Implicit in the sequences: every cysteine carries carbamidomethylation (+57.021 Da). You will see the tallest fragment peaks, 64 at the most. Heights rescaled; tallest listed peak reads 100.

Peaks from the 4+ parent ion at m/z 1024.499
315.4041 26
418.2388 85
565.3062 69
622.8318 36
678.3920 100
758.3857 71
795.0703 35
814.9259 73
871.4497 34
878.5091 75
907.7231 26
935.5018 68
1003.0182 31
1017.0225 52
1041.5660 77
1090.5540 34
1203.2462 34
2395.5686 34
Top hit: AK(ac)NPWPNVDAHSGVLLQYYGM(ox)TEM(ox)NYYTVLFGVSR 85% / (ac)-AKNPWPNVDAHSGVLLQYYGM(ox)TEM(ox)NYYTVLFGVSR 5%
The fragments leave the site open.
Molecular formula: C186H272N46O55S2; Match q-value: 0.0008; From protein: Citrate synthase, mitochondrial (CS, O75390); Organism: Homo sapiens; Neutral mass: 4093.967 Da
Annotated peaks for the first candidate:
315.4041 26 none
418.2388 85 y4
565.3062 69 y5
622.8318 36 none
678.3920 100 y6
758.3857 71 b14^2+
795.0703 35 none
814.9259 73 b15^2+
871.4497 34 b16^2+
878.5091 75 y8
907.7231 26 none
935.5018 68 b17^2+
1003.0182 31 none
1017.0225 52 b18^2+
1041.5660 77 y9
1090.5540 34 none
1203.2462 34 none
2395.5686 34 none

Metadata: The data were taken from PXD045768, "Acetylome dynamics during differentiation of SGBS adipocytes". Sample source (organism): Homo sapiens. Protease: trypsin. Run on Q Exactive HF.